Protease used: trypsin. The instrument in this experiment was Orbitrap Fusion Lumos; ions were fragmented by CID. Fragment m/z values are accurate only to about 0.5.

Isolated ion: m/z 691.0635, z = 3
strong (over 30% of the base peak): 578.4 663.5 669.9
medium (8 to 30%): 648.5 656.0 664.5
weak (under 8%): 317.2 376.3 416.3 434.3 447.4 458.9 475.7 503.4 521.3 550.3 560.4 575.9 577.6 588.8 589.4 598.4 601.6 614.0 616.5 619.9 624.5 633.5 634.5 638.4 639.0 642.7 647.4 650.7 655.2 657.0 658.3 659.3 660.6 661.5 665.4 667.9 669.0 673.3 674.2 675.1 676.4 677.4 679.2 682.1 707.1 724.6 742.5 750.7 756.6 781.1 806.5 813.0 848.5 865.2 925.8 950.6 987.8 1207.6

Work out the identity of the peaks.
447.4 y2
560.4 y3
578.4 y8++
458.9 b4++
633.5 b7++
756.6 b9++

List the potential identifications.
[+229.1629]-K[+229.1629]LTDSM[+15.9949]DM[+15.9949]VLAK[+229.1629]
Chance of being right: 0.98
Could also be: none close

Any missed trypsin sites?
The sequence shows 1: after K1.